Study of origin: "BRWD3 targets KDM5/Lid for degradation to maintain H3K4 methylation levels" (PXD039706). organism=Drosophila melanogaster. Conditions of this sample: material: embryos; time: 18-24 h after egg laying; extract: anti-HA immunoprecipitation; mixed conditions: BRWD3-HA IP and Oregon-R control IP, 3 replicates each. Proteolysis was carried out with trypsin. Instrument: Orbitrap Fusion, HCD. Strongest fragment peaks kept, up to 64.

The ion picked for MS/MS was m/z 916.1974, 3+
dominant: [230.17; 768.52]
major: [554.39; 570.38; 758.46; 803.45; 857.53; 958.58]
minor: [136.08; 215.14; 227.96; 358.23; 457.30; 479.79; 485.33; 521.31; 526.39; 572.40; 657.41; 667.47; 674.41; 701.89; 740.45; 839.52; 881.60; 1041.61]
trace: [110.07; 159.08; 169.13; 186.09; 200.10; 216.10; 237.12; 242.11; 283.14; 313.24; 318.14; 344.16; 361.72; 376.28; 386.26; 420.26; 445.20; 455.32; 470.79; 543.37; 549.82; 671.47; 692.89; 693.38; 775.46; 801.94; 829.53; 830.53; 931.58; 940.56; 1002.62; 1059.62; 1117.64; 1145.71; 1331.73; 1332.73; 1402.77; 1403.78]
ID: [+229.1629]-QVISTVTTGTNAQATYLPVK[+229.1629]PV
Certainty: very high
Modified residues: a TMT 6/10/11-plex tag on the N-terminus and a TMT 6/10/11-plex tag on K20
Chemical formula: C118[13C]8H210N28[15N]2O37
Calculated mass: 2745.5682 Da
Mass error: +0.8 ppm
Species: Drosophila melanogaster
What each peak is: 768.52 [y5]; 230.17 [intact tag]; 554.39 [y3-H2O]; 857.53 [b6]; 758.46 [b5]; 958.58 [b7]; 570.38 [b3]; 457.30 [b2]; 572.40 [y3]; 740.45 [b5-H2O]; 881.60 [y6]; 839.52 [b6-H2O]; 657.41 [b4]; 667.47 [int. LPVK[+229.1629]]; 215.14 [y2]; 136.08 [Y immonium]; 358.23 [b1]; 1041.61 [b8-H2O]; 940.56 [b7-H2O]; 200.10 [int. AQ]; 455.32 [int. K[+229.1629]P]; 1332.73 [b11+i]; 1145.71 [y8]; 671.47 [y4]; 186.09 [int. NA]; 1059.62 [b8]; 216.10 [int. TN]; 159.08 [int. TG]; 344.16 [int. GTNA]; 829.53 [a6]; 1403.78 [b12+i]; 1402.77 [b12]; 1331.73 [b11]